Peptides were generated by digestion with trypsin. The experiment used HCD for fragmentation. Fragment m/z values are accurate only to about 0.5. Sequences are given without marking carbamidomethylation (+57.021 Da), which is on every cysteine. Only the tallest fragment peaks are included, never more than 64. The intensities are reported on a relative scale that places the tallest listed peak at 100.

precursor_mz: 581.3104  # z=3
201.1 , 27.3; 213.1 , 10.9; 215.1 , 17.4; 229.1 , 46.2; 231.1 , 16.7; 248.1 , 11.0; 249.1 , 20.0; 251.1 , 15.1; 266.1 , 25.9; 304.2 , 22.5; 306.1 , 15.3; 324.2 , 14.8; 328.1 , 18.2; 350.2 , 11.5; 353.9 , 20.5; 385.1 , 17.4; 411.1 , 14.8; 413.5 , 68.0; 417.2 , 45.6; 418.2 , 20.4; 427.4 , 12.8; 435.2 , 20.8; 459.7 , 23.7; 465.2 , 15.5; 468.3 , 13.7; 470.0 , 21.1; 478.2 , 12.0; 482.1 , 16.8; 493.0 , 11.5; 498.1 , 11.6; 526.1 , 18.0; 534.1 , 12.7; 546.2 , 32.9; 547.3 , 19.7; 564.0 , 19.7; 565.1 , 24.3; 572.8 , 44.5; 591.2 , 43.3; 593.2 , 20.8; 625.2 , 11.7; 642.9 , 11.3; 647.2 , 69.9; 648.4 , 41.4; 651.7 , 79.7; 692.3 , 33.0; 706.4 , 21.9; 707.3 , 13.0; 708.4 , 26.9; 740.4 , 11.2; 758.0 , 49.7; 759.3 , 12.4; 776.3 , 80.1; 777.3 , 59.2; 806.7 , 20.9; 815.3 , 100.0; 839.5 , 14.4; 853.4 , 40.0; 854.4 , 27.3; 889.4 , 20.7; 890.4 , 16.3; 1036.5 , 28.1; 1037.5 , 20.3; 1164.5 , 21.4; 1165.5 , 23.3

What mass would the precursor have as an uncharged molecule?
1740.909 Da, which is the difference m/z − 1.00728 multiplied by 3.

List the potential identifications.
IDVIHQFIETEIER 99%

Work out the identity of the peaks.
* 815.3 = y13++
* 776.3 = y6
* 651.7 = y10++
* 647.2 = y5
* 229.1 = b2
* 417.2 = y3
* 853.4 = b7
* 546.2 = y4
* 1036.5 = y8
* 201.1 = a2
* 854.4 = b7 M+1
* 304.2 = y2
* 706.4 = b6
* 1164.5 = y9
* 889.4 = y7
* 353.9 = b6++
* 1037.5 = y8 M+1
* 328.1 = b3
* 324.2 = y5++
* 707.3 = b6 M+1
* 427.4 = b7++
* 759.3 = y6-NH3

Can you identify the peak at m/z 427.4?
The ion b7++ accounts for m/z 427.4: the first 7 residues (IDVIHQF), charge 2+.

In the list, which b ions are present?
b2, b3, b6 and b7.

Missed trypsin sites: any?
None.